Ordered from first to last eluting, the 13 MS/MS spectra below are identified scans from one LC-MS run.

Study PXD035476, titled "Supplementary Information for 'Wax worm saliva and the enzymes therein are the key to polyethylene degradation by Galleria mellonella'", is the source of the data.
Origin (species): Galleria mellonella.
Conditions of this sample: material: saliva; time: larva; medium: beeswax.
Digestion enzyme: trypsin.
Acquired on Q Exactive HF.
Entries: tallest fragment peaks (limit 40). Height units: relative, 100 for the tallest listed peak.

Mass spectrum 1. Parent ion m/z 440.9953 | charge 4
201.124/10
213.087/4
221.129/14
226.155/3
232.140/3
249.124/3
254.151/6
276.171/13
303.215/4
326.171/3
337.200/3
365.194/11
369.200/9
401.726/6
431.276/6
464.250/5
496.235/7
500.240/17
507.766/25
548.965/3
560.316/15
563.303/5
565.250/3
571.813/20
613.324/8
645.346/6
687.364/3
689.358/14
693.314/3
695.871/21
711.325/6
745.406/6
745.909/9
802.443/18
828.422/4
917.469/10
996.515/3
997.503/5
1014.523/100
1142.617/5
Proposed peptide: VATVTFKPDLEEQKR, probability 0.99
Elemental formula: C78H129N21O25
Precursor neutral mass: 1759.952 Da
Marked peaks: 1014.52 = y8 | 507.77 = y8^2 | 695.87 = y11^2 | 571.81 = y9^2 | 802.44 = y6 | 560.32 = y4 | 221.13 = int(TF-CO) | 689.36 = y5 | 276.17 = int(FK) | 917.47 = y7 | 201.12 = int(TV) | 745.91 = y12^2+i | 431.28 = y3 | 745.41 = y12^2 | 254.15 = b3-H2O | 645.35 = y10^2 | 401.73 = y6^2 | 997.50 = y8-NH3 | 464.25 = y11^3 | 1142.62 = y9 | 563.30 = y9-NH3^2 | 213.09 = int(PD) | 303.22 = y2 | 226.16 = int(KP) | 996.52 = y8-H2O | 249.12 = int(TF) | 687.36 = y11-NH3^2 | 326.17 = int(PDL)
Apparently also in the isolation window: HGGIMSQIMHGR, charge 3, m/z 441.89; its peaks: 232.14 = y2 | 365.19 = b4 | 369.20 = y3 | 496.24 = b5 | 500.24 = y4 | 613.32 = y5 | 711.33 = b7

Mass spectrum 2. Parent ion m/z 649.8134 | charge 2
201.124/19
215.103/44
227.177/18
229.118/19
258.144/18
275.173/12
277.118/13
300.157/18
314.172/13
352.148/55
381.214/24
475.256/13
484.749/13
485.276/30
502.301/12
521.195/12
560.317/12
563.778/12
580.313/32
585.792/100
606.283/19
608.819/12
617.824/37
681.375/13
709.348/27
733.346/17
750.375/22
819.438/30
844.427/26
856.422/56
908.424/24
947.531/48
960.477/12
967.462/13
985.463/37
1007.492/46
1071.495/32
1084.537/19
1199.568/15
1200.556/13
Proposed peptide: VDVEFEAQYAK, probability 0.90
Elemental formula: C59H87N13O20
Precursor neutral mass: 1297.612 Da
Marked peaks: 856.42 = y7 | 215.10 = b2 | 985.46 = y8 | 580.31 = y5 | 709.35 = y6 | 381.21 = y3 | 201.12 = y2-NH3 | 1084.54 = y9 | 1199.57 = y10 | 314.17 = b3 | 967.46 = y8-H2O

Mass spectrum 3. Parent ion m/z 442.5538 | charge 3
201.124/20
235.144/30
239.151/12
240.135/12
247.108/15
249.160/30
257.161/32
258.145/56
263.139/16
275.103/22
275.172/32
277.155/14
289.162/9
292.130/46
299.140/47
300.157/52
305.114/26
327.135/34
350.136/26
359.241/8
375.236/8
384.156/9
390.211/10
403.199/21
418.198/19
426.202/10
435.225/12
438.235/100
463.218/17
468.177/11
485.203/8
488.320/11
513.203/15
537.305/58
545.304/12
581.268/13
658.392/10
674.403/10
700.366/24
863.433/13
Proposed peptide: GEIYYYVYQK, probability 0.99
Elemental formula: C65H88N12O18
Precursor neutral mass: 1324.640 Da
Marked peaks: 438.24 = y3 | 537.31 = y4 | 258.15 = y2-NH3 | 300.16 = b3 | 275.17 = y2 | 257.16 = y2-H2O | 700.37 = y5 | 463.22 = b4 | 863.43 = y6 | 435.23 = a4 | 426.20 = int(YYV)

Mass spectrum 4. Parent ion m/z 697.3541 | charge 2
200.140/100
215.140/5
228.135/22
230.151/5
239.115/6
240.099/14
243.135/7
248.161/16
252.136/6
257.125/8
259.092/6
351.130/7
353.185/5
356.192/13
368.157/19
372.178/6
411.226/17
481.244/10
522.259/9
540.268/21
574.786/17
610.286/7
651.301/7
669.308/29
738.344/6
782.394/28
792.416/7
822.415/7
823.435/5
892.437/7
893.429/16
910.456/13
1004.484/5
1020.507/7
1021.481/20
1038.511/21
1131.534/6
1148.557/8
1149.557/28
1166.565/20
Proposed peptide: NIQQQLEEYTK, probability 0.99
Elemental formula: C60H96N16O22
Precursor neutral mass: 1392.694 Da
Marked peaks: 200.14 = a2 | 669.31 = y5 | 1149.56 = y9-NH3 | 782.39 = y6 | 228.14 = b2 | 1038.51 = y8 | 540.27 = y4 | 1021.48 = y8-NH3 | 1166.57 = y9 | 411.23 = y3 | 574.79 = y9-H2O^2 | 893.43 = y7-NH3 | 248.16 = y2 | 910.46 = y7 | 356.19 = b3 | 522.26 = y4-H2O | 1148.56 = y9-H2O | 257.13 = int(QQ) | 892.44 = y7-H2O | 243.14 = int(LE) | 651.30 = y5-H2O | 1020.51 = y8-H2O | 259.09 = int(EE) | 372.18 = int(LEE) | 215.14 = int(LE-CO) | 230.15 = y2-H2O

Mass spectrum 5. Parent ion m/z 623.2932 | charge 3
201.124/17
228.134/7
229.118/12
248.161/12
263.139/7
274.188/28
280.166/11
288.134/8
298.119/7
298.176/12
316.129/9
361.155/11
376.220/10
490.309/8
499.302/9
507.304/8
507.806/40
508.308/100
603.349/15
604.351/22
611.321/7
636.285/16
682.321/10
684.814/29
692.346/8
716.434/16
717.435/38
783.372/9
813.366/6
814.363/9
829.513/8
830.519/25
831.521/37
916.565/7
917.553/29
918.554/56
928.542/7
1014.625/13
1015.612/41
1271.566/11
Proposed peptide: EWIAPPEFDHAEAEAR, probability 0.90
Elemental formula: C84H118N22O27
Precursor neutral mass: 1866.858 Da
Marked peaks: 684.81 = y12^2 | 636.29 = y11^2 | 1271.57 = y11 | 783.37 = y7 | 316.13 = b2 | 288.13 = a2 | 298.12 = b2-H2O

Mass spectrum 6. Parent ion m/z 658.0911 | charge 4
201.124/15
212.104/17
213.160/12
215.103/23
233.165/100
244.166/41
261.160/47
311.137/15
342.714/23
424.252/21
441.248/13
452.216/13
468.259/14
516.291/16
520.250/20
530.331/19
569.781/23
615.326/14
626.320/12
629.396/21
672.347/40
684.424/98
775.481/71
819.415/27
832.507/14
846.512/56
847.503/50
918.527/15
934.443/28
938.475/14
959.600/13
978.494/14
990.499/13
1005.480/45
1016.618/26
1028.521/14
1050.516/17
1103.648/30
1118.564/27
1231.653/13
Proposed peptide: FLVDVTGSDKQHALIADFGFSHPK, probability 0.90
Elemental formula: C121H181N31O35
Precursor neutral mass: 2628.335 Da
Marked peaks: 233.17 = a2 | 261.16 = b2 | 1005.48 = y9 | 244.17 = y2 | 672.35 = y6 | 934.44 = b9 | 1118.56 = y10 | 615.33 = y5 | 1028.52 = y19^2 | 468.26 = y4 | 1231.65 = y11

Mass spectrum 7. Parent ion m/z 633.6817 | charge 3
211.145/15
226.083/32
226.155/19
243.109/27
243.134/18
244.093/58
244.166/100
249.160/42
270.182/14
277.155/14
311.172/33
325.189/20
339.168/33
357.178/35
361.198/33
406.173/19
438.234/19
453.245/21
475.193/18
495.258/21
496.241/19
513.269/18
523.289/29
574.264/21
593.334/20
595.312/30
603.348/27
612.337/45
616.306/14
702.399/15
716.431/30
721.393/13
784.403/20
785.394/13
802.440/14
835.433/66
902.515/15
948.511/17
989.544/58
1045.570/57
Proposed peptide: ENIVGVIEPINQYSVPK, probability 0.99
Elemental formula: C86H139N21O27
Precursor neutral mass: 1898.023 Da
Marked peaks: 244.17 = y2 | 835.43 = y7 | 244.09 = b2 | 1045.57 = y9 | 612.34 = b6 | 357.18 = b3 | 339.17 = b3-H2O | 361.20 = y6^2 | 226.08 = b2-H2O | 595.31 = b6-NH3 | 523.29 = y9^2 | 243.11 = int(NQ) | 495.26 = b5-H2O | 453.25 = int(PINQ) | 325.19 = int(PIN) | 593.33 = y5 | 406.17 = int(NQY) | 496.24 = b5-NH3 | 438.23 = b4-H2O | 226.16 = y2-H2O | 513.27 = b5 | 243.13 = int(IE) | 948.51 = y8 | 211.15 = int(PI) | 270.18 = int(IVG) | 616.31 = int(PINQY) | 721.39 = y6
Apparently also in the isolation window: YLSWIVETVR, charge 2, m/z 633.35; its peaks: 277.16 = b2 | 603.35 = y5 | 716.43 = y6 | 902.52 = y7 | 989.54 = y8

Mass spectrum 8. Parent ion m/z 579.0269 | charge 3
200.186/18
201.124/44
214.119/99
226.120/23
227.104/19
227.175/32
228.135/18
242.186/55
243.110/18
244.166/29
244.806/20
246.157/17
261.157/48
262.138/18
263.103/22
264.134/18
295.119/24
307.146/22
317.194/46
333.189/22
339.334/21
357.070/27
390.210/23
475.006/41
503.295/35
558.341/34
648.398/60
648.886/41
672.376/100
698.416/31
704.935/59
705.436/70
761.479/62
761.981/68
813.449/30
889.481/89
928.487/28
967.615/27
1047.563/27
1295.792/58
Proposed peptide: NVIITNLIRPLLNNK, probability 0.90
Elemental formula: C78H139N23O21
Precursor neutral mass: 1734.059 Da
Marked peaks: 214.12 = b2 | 705.44 = y12^2+i | 761.98 = y13^2+i | 761.48 = y13^2 | 648.40 = y11^2 | 704.94 = y12^2 | 1295.79 = y11 | 261.16 = y2 | 698.42 = y6 | 967.62 = y8

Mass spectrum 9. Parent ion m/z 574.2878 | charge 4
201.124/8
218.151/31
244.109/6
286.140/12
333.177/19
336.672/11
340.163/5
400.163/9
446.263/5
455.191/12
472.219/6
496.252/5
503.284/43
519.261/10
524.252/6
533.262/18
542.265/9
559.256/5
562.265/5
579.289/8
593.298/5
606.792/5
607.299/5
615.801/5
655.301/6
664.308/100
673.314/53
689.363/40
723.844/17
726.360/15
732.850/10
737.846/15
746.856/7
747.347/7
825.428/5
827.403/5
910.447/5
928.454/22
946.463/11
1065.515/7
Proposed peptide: EVERPSFTHFDFIWGIDAK, probability 0.99
Elemental formula: C108H152N26O30
Precursor neutral mass: 2293.122 Da
Marked peaks: 664.31 = b11-H2O^2 | 673.31 = b11^2 | 503.28 = y5 | 689.36 = y6 | 218.15 = y2 | 928.45 = b8-H2O | 333.18 = y3 | 533.26 = b9-H2O^2 | 737.85 = b12-H2O^2 | 286.14 = int(GID) | 946.46 = b8 | 336.67 = y6-NH3^2 | 400.16 = int(HFD) | 542.27 = b9^2 | 201.12 = a2 | 1065.52 = b9-H2O | 244.11 = int(WG) | 472.22 = int(WGID) | 562.27 = int(DFIW) | 496.25 = b4-H2O | 607.30 = b10-H2O^2+i | 827.40 = b7-H2O | 446.26 = y4 | 606.79 = b10-H2O^2 | 615.80 = b10^2

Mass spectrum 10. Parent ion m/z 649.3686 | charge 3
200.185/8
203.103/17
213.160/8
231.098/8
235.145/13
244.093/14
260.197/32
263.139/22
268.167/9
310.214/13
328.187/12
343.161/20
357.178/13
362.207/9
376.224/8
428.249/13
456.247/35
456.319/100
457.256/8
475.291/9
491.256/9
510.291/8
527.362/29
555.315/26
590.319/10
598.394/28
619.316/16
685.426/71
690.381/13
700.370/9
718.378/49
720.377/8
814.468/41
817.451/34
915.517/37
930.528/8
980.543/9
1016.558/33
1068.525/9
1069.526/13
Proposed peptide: VGADLVYVITTESAAPVIK, probability 0.99
Elemental formula: C89H148N20O28
Precursor neutral mass: 1945.084 Da
Marked peaks: 456.32 = y4 | 685.43 = y7 | 718.38 = b7 | 814.47 = y8 | 915.52 = y9 | 456.25 = b5 | 817.45 = b8 | 1016.56 = y10 | 260.20 = y2 | 598.39 = y6 | 555.32 = b6 | 263.14 = int(VY) | 343.16 = b4 | 203.10 = int(TT) | 244.09 = int(GAD) | 310.21 = int(PVI) | 235.15 = int(VY-CO) | 357.18 = int(GADL) | 428.25 = a5 | 690.38 = a7 | 328.19 = int(DLV) | 475.29 = int(LVYV) | 268.17 = int(APV) | 700.37 = b7-H2O | 362.21 = int(VYV) | 376.22 = int(LVY) | 213.16 = int(LV) | 930.53 = b9 | 231.10 = int(TE)

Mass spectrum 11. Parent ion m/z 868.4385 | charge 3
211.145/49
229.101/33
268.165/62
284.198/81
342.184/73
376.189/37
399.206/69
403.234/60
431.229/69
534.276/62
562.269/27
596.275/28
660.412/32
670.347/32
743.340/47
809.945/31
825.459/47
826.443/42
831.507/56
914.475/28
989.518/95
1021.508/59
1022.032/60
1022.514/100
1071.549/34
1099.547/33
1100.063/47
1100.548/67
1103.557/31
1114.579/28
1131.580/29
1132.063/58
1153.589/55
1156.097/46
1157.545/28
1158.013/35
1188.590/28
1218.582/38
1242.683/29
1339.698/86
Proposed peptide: MPLGYPFDRPIVPVMFFTSNM(+15.99)K, probability 0.90
Elemental formula: C122H183N27O30S3
Precursor neutral mass: 2602.294 Da
Marked peaks: 989.52 = y17-CH4SO^2 | 342.18 = b3 | 431.23 = int(PLGY) | 399.21 = b4 | 268.17 = int(PLG) | 534.28 = a5 | 1021.51 = y17^2 | 743.34 = y6 | 229.10 = b2 | 1157.55 = b10-NH3 | 596.28 = y5 | 562.27 = b5

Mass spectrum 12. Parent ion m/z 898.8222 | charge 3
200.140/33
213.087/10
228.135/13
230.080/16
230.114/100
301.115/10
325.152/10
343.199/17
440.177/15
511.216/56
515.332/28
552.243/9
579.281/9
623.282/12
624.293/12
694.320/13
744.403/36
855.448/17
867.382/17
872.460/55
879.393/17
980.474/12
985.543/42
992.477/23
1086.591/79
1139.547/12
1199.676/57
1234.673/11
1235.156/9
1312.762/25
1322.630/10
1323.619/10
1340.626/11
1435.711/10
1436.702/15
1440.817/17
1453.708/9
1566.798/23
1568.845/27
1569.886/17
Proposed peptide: QVDNALEDIKQQLLTLQNDNLLR, probability 0.90
Elemental formula: C115H196N34O40
Precursor neutral mass: 2693.445 Da
Marked peaks: 1086.59 = y9 | 1199.68 = y10 | 511.22 = b5-NH3 | 872.46 = y7 | 985.54 = y8 | 744.40 = y6 | 200.14 = a2 | 515.33 = y4 | 1312.76 = y11 | 867.38 = b8-H2O | 343.20 = int(TLQ) | 1440.82 = y12 | 230.08 = int(DN) | 440.18 = b4-NH3 | 228.14 = b2 | 980.47 = b9-H2O | 624.29 = b6-NH3 | 301.12 = int(DNA) | 325.15 = b3-H2O

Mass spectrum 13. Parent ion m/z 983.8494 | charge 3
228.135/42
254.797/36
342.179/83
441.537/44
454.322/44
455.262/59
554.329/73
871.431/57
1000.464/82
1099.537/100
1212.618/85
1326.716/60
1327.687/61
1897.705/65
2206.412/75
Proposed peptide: LNNLVVATEDNVDNLLLVETYESMIK, probability 0.90
Elemental formula: C129H213N31O45S
Precursor neutral mass: 2948.526 Da
Marked peaks: 1099.54 = y9 | 1212.62 = y10 | 342.18 = b3 | 1000.46 = y8 | 554.33 = b5 | 455.26 = b4 | 871.43 = y7 | 228.14 = b2